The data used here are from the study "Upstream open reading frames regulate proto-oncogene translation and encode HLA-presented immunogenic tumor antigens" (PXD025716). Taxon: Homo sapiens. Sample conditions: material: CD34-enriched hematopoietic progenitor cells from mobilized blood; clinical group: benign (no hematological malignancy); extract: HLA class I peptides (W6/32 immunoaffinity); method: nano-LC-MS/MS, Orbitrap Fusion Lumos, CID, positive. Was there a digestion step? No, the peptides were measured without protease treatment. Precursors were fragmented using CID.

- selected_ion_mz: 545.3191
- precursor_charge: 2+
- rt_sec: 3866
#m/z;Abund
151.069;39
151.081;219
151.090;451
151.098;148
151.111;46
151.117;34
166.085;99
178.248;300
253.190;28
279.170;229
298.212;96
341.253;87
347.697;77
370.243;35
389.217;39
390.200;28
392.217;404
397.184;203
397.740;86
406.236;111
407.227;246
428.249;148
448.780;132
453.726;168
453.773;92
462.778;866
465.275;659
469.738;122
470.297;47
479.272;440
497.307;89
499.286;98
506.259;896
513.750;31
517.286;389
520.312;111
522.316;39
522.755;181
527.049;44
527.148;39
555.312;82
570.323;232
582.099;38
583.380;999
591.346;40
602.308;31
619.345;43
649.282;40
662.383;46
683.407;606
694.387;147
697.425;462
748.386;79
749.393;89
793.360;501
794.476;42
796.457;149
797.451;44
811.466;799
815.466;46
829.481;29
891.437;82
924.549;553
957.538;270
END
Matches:
1. KVAEAAIQIF	55%
2. KVAEAALQIF	40%
Observed mass: 1088.624 Da
Peaks accounted for, assuming the first: 166.085 y1; 279.170 y2; 407.227 y3; 520.312 y4; 591.346 y5; 662.383 y6; 428.249 b4; 499.286 b5; 570.323 b6; 683.407 b7; 811.466 b8; 406.236 b8^2+; 924.549 b9; 462.778 b9^2+; 389.217 y3-H2O; 390.200 y3-NH3; 453.773 b9-H2O^2+
Likely interfering peptide: KVIEINPYL (2+, m/z 544.82): 341.253 b3; 392.217 y3; 470.297 b4; 506.259 y4; 583.380 b5; 619.345 y5; 697.425 b6; 748.386 y6; 794.476 b7; 957.538 b8